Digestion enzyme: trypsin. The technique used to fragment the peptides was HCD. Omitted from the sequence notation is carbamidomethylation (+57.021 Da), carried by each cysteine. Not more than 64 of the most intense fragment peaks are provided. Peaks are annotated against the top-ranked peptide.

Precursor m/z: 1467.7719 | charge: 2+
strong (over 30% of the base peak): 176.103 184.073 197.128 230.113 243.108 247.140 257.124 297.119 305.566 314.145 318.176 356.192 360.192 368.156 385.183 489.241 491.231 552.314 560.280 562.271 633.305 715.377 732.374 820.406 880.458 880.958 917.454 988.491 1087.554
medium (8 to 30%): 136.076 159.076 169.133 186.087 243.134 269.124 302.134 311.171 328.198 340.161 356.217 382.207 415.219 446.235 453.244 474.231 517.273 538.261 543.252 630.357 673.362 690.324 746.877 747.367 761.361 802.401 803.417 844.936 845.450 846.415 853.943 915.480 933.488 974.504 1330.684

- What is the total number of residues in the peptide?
  Length: 29 residues.

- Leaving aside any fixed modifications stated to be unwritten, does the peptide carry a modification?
  Yes. Modification entry: citrullination on R29.

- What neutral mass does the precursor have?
  Evaluating 2 × (m/z − 1.00728) gives 2933.529 Da.

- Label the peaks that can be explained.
  176.103 = y1 | 247.140 = y2 | 318.176 = y3 | 489.241 = y5 | 560.280 = y6 | 673.362 = y7 | 802.401 = y8 | 915.480 = y9 | 356.192 = b5 | 453.244 = b6 | 552.314 = b7 | 715.377 = b8 | 846.415 = b9 | 917.454 = b10 | 988.491 = b11 | 1087.554 = b12 | 159.076 = y1-NH3 | 230.113 = y2-NH3 | 543.252 = y6-NH3 | 328.198 = a5 | 186.087 = int(GAG) | 243.108 = int(AGN) | 257.124 = int(NAA) | 302.134 = int(TAE) | 314.145 = int(AGNA) | 356.217 = int(EIL) | 360.192 = int(PVY) | 415.219 = int(LTAE) | 491.231 = int(PVYM) | 562.271 = int(PVYMA) | 633.305 = int(PVYMAA) | 136.076 = imm Y

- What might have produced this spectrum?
  VGAGAPVYMAAVLEYLTAEILELAGNAAR(cit) (fairly high, 90%)

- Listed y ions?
  y1, y2, y3, y5, y6, y7, y8 and y9.

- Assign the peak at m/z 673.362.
  The peak at m/z 673.362 is assigned to y7, which represents the last 7 residues (LAGNAAR), charge 1+.

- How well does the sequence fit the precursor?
  Computed m/z 1467.7677, giving +2.9 ppm error.